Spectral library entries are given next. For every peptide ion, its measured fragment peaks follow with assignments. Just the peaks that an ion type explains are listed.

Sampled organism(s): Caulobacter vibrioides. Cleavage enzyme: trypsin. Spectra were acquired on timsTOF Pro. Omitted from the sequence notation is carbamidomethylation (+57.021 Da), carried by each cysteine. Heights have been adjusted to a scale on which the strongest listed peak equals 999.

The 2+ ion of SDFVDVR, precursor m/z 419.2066
274.187,270 [y2] 389.215,189 [y3] 431.188,58 [b4-H2O] 488.280,741 [y4] 635.346,999 [y5] 750.381,276 [y6]
P(correct): 99%